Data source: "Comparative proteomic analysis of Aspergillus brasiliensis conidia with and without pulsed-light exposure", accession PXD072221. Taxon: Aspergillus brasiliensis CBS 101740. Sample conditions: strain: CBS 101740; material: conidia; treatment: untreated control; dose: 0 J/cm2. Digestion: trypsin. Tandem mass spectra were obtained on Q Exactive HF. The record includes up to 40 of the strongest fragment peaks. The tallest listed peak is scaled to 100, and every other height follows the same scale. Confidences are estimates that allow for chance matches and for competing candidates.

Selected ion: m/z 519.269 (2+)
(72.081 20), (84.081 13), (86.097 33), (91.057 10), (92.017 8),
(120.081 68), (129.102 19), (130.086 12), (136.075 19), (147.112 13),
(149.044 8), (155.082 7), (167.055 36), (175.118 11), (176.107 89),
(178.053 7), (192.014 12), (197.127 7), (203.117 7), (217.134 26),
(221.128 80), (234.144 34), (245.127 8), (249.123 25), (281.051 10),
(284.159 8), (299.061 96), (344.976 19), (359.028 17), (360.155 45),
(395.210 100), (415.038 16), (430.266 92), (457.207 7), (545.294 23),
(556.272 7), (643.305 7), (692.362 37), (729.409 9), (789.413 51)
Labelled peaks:
m/z 147.112: y1+
m/z 234.144: y2+
m/z 430.266: y4+
m/z 545.294: y5+
m/z 692.362: y6+
m/z 789.413: y7+
m/z 395.210: y7++
m/z 249.123: b2+
m/z 129.102: y1-H2O+
m/z 130.086: y1-NH3+
m/z 221.128: a2+
m/z 197.127: internal PV
m/z 217.134: internal PF-CO
m/z 245.127: internal PF
m/z 284.159: internal PVS
m/z 360.155: internal PFD
m/z 457.207: internal PFDP
m/z 556.272: internal PFDPV
m/z 643.305: internal PFDPVS
m/z 72.081: immonium V
m/z 84.081: immonium K-NH3
m/z 120.081: immonium F
Peptide candidates:
#1 FTPFDPVSK (confidence 99%)
Molecular formula: C50H72N10O14 | Theoretical neutral mass: 1036.5229 Da | Explained intensity: 63% | Bonds covered: 6 of 8 | Measured neutral mass: 1036.523 Da | Stretches of unproven order: F1-T2, P6-V7